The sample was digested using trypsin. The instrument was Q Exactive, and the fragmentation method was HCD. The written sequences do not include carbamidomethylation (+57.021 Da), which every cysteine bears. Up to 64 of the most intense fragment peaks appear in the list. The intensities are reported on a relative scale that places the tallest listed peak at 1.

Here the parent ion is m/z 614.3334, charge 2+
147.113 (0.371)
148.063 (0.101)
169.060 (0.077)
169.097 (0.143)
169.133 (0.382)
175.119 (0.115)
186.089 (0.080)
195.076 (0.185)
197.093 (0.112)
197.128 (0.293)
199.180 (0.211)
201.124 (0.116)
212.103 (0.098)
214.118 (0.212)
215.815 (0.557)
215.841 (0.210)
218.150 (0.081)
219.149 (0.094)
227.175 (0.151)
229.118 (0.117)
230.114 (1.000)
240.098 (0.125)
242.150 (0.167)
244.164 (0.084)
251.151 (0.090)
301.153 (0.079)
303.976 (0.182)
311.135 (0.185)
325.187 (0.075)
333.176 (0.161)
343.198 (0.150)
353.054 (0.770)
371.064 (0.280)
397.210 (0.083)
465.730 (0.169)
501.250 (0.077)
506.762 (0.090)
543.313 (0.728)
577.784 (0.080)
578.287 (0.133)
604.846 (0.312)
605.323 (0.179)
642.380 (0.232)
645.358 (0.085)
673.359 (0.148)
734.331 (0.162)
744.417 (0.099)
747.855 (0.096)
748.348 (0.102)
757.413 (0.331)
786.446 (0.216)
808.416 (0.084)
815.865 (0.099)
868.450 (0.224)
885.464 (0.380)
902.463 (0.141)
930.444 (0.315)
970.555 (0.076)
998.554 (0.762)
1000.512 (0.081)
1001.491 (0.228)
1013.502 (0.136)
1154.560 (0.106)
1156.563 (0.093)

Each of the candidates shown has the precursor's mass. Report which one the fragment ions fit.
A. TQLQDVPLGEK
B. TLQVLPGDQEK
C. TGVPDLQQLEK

Option A. Ion matches (b and y): 9 for A, 3 for B and 2 for C.

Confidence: 0.99
Fragment ions: 147.113 = y1, 212.103 = b2-H2O, 230.114 = b2, 325.187 = b3-H2O, 333.176 = y3, 343.198 = b3, 397.210 = int PLGE, 543.313 = y5, 605.323 = precursor-H2O 2+, 642.380 = y6, 757.413 = y7, 868.450 = y8-NH3, 885.464 = y8, 998.554 = y9